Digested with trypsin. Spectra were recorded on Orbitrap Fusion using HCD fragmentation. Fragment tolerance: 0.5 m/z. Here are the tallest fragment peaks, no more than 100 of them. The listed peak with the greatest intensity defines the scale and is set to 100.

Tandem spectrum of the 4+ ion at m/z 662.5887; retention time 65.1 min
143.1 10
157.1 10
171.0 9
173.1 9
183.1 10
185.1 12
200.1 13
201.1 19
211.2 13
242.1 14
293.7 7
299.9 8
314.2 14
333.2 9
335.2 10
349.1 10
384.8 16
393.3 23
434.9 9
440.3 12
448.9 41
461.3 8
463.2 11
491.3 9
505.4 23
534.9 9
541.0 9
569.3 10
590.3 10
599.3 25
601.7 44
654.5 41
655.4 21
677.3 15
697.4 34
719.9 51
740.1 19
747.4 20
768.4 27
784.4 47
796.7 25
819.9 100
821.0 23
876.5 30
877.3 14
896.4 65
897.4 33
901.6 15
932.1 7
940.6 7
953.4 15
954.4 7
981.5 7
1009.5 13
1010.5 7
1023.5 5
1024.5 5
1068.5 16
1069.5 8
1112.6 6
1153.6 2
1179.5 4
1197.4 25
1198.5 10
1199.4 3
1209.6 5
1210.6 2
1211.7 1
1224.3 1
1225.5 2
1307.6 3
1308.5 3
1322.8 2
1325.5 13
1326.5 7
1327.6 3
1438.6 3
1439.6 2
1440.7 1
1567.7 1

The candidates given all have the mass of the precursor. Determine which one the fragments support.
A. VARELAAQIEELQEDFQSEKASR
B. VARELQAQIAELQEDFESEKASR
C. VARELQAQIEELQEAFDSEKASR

The answer is VARELQAQIAELQEDFESEKASR, option B. Matches among the b and y ions: 8 for A, 30 for B and 19 for C.

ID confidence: very strong, 99%
Fragment matches: a_2 at 143.1, y_1-H2O at 157.1, b_2 at 171.0, y_3 at 333.2, b_6(2+) at 349.1, b_7(2+) at 384.8, b_8(2+) at 448.9, y_4 at 461.3, b_9(2+) at 505.4, y_9(2+) at 534.9, b_5 at 569.3, y_5 at 590.3, y_10(2+) at 599.3, y_11-H2O(2+) at 654.5, y_6 at 677.3, b_6 at 697.4, y_12(2+) at 719.9, b_7 at 768.4, y_13(2+) at 784.4, y_14(2+) at 819.9, y_15(2+) at 876.5, b_8 at 896.4, b_8 M+1 at 897.4, y_16(2+) at 940.6, y_8 at 953.4, y_8 M+1 at 954.4, a_9 at 981.5, b_9 at 1009.5, b_9 M+1 at 1010.5, y_9 at 1068.5, y_9 M+1 at 1069.5, y_10-H2O at 1179.5, y_10 at 1197.4, y_10 M+1 at 1198.5, b_11 at 1209.6, b_11 M+1 at 1210.6, y_11-H2O at 1307.6, y_11-NH3 at 1308.5, b_12 at 1322.8, y_11 at 1325.5, y_11 M+1 at 1326.5, y_12 at 1438.6, y_12 M+1 at 1439.6, y_13 at 1567.7